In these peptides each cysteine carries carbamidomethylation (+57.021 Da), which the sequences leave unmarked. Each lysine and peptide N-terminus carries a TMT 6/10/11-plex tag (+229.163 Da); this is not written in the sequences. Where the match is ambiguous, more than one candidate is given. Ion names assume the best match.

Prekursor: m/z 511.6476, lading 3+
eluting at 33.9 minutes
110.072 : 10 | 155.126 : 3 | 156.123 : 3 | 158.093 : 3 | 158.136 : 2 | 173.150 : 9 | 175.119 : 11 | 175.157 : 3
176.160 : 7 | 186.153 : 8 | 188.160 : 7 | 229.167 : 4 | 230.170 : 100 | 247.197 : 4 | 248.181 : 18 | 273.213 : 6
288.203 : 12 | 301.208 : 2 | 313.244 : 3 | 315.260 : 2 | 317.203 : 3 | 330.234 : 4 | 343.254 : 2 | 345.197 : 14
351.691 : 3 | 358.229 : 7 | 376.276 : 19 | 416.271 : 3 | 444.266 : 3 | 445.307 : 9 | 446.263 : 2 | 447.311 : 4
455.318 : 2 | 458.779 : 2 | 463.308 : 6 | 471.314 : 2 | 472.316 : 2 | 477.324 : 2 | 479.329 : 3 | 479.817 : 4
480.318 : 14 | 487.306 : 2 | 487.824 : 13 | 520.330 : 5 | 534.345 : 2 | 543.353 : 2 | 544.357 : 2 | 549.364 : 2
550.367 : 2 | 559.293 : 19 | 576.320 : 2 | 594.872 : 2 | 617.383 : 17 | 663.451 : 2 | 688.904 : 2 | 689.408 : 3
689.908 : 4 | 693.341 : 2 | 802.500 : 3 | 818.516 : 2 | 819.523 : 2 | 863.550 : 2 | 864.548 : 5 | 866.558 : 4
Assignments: [(376.276, "y1+"), (463.308, "y2+"), (520.330, "y3+"), (617.383, "y4+"), (487.824, "y5++"), (594.872, "y7++"), (345.197, "b1+"), (444.266, "b2+"), (559.293, "b3+"), (458.779, "b4++"), (317.203, "a1+"), (416.271, "a2+"), (230.170, "whole tag")]
Best hit: DVDKPGSK 99%
Calculated monoisotopic mass: 1531.9178 Da
Error: +2.0 ppm
Intensity explained: 48%
Bond coverage: 7 of 7
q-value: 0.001
Protein match: 60S ribosomal protein L3 (EMIHUDRAFT_70587, R1FDP2)
Location: 59-66
Taxon: Emiliania huxleyi
Measured neutral mass: 1531.921 Da
Order not shown by the fragments: none

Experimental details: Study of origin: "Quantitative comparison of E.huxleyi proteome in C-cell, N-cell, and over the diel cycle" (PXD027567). The origin of the sample is Emiliania huxleyi. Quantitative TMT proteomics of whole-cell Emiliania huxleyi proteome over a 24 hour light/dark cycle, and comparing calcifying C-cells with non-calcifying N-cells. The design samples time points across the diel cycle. Enzymatic digestion was performed using trypsin. The mass spectrometer used was Q Exactive HF, with HCD as the fragmentation method.